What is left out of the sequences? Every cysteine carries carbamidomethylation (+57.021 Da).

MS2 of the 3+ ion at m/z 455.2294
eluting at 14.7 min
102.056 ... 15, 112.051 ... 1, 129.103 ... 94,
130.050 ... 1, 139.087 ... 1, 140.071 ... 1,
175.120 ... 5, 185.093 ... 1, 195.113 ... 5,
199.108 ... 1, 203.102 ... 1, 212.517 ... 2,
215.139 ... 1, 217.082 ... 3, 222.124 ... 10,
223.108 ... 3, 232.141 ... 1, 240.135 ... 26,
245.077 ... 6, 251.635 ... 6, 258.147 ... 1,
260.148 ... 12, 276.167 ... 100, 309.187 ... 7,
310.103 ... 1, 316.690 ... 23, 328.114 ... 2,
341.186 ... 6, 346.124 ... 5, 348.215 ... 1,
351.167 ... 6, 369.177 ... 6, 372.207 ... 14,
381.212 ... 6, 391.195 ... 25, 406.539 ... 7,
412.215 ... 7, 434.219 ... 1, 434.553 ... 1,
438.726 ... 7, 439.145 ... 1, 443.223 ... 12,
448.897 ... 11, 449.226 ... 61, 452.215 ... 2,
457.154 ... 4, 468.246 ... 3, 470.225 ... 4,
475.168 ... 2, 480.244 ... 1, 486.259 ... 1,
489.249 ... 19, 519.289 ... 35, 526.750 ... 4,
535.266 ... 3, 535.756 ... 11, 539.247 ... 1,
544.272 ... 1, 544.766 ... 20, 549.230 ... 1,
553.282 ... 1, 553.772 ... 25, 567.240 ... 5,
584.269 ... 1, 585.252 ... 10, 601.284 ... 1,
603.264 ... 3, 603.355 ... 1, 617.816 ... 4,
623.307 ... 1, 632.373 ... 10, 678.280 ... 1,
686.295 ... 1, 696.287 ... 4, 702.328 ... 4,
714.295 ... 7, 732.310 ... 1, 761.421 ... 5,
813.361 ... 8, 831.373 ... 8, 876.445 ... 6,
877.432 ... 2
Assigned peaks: 175.12 -> y1 +R, 276.17 -> y2 +T, 391.20 -> y3 +D, 519.29 -> y4 +K, 260.15 -> y4^2+, 632.37 -> y5 +I, 316.69 -> y5^2+, 761.42 -> y6 +E, 381.21 -> y6^2+, 876.45 -> y7 +D, 438.73 -> y7^2+, 489.25 -> y8^2+ +T, 553.77 -> y9^2+ +Q(deam), 617.82 -> y10^2+ +K, 412.22 -> y10^3+, 258.15 -> b2 +EK, 603.26 -> b5 +Q(deam)TD, 732.31 -> b6 +E, 251.64 -> y4-17^2+, 372.21 -> y6-18^2+, 480.24 -> y8-18^2+, 240.14 -> b2-18, 369.18 -> b3-18, 185.09 -> b3-18^2+, 470.23 -> b4-18, 585.25 -> b5-18, 714.30 -> b6-18, 535.76 -> b9-18^2+, 102.06 -> a1, 449.23 -> p-18^3+, 217.08 -> internal TD, 245.08 -> internal DE, 328.11 -> internal Q(deam)TD-18, 346.12 -> internal Q(deam)TD, 475.17 -> internal Q(deam)TDE, 486.26 -> internal DEIK
Matches:
1. EKQ(deam)TDEIKDTR | 99%
Modifications: deamidation on Q3 | Molecular formula: C55H94N16O24 | Theoretical neutral mass: 1362.6627 Da | Mass error: +2.7 ppm | Species: Homo sapiens | Observed mass: 1362.666 Da | Stretches of unproven order: none

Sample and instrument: Species sampled: Homo sapiens. The sample was digested using trypsin. Fragmentation mode: HCD.